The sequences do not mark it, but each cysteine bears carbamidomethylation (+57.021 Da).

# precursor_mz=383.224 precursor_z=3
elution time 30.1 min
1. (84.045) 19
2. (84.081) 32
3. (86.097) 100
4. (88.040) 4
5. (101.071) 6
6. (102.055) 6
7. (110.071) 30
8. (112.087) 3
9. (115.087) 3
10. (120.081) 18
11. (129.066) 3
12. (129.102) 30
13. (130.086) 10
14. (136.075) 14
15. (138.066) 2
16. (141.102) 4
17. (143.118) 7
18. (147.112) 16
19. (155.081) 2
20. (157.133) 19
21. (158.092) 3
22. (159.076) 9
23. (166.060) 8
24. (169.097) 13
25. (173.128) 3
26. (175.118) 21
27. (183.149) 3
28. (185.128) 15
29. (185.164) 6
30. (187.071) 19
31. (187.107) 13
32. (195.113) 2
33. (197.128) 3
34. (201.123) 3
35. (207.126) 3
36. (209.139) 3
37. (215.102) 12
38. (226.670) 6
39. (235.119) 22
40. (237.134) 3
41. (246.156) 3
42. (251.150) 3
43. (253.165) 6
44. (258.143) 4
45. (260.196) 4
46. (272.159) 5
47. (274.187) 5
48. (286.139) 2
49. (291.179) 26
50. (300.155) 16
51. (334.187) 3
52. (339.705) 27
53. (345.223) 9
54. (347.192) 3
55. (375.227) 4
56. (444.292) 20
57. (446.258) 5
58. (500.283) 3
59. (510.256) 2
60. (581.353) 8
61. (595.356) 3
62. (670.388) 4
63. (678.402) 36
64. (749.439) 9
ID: VDALAPHVVAR (prob. 0.99)
Modified residues: none
Molecular formula: C51H86N16O14
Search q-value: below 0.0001
Assigned peaks:
Imm-L/I	86.097
Imm-D	88.040
Imm-H	110.071
Imm-R-NH3	112.087
int. AP-CO	141.102
int. AL-CO	157.133
y1-NH3	158.092
int. DA-CO	159.076
int. AP	169.097
y1	175.118
int. AL	185.128
int. DA	187.071
a2	187.107
int. HV-CO	209.139
b2	215.102
int. PH	235.119
int. HV	237.134
y2	246.156
a3	258.143
b3	286.139
y5²⁺	291.179
int. DAL	300.155
int. PHV	334.187
y6²⁺	339.705
y3	345.223
y7²⁺	375.227
y4	444.292
y5	581.353
y6	678.402
y7	749.439

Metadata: The sample originates from Phaeocystis antarctica. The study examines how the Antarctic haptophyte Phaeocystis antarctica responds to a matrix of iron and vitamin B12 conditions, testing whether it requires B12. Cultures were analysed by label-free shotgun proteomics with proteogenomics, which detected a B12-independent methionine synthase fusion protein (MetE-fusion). Cleavage enzyme: trypsin. MS/MS acquired on Q Exactive.